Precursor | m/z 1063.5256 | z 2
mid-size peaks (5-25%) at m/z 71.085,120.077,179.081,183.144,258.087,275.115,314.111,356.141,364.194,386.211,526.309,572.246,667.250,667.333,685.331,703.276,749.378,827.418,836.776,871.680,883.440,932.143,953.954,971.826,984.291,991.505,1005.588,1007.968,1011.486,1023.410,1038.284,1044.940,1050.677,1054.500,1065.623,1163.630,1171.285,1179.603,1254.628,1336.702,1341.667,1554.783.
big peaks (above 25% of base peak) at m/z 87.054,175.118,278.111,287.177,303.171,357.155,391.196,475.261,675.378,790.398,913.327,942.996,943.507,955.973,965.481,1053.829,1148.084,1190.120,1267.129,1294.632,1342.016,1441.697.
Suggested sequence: GSAPC(cam)VLFFDELDSIATQR [highly likely, 90%]
PTMs: carbamidomethylation on C5
Chemical formula: C93H144N24O31S
Calculated monoisotopic mass: 2125.0150 Da
Error: +10.2 ppm
Intensity explained: 28%
Protein match: Cell division cycle protein 48-like protein (L484_024355, W9RWY6)
Residues the ladder does not order: G1-S2, P4-C5, F9-L12, S14-I15, A16-Q18
Assignments: 175.12 -> y1 +R; 475.26 -> y4 +ATQ; 675.38 -> y6 +SI; 790.40 -> y7 +D; 1294.63 -> y11; 1441.70 -> y12 +F; 1554.78 -> y13 +L; 827.42 -> y14²⁺ +V; 955.97 -> y16²⁺ +PC(cam); 991.51 -> y17²⁺ +A; 572.25 -> b6; 685.33 -> b7 +L; 386.21 -> y3-H2O; 667.33 -> b7-H2O; 1054.50 -> prec-H2O²⁺

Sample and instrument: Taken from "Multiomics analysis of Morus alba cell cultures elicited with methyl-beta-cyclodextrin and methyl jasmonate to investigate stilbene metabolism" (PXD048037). Species: Morus alba. Experimental condition: material: suspension culture cells; extract: total protein, phenol extraction, tryptic digest; treatment: control (unelicited); time: 72 h. Proteins were digested with trypsin. Fragmentation by CID; spectra measured on 6550 iFunnel Q-TOF LC/MS.